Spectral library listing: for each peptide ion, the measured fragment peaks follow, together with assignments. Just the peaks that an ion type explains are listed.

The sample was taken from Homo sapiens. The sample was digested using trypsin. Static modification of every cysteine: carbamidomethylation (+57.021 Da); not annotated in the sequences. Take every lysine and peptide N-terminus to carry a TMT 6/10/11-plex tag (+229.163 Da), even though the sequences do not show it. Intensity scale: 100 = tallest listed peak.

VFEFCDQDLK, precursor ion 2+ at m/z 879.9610
230.171 100 tag ion
301.243 23 a1
329.238 27 b1
376.277 25 y1
476.304 12 b2
489.358 62 y2
605.356 22 b3
1270.552 20 b8
Match probability: 99%

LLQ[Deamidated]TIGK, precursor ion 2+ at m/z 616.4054
230.170 100 tag ion
315.259 23 a1
343.255 27 b1
376.279 7 y1
433.296 23 y2
456.337 27 b2
546.384 12 y3
585.389 12 b3
647.432 9 y4
686.427 28 b4
889.565 14 y6
Match probability: 99%

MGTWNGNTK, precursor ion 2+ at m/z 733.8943
159.092 3 immonium W
230.170 100 tag ion
333.216 17 a1
361.210 17 b1
376.276 21 y1
418.233 15 b2
477.324 8 y2
491.284 8 a3
501.271 2 b3-H2O
519.279 17 b3
574.343 2 y3-NH3
591.366 6 y3
648.386 17 y4
677.366 9 a4
705.360 6 b4
745.414 2 y5-NH3
762.437 11 y5
819.402 15 b5
876.421 2 b6
948.501 9 y6
990.471 7 b7
1049.548 3 y7
1088.577 3 y8-H2O
1089.556 3 y8-NH3
1106.571 10 y8
Match probability: 99%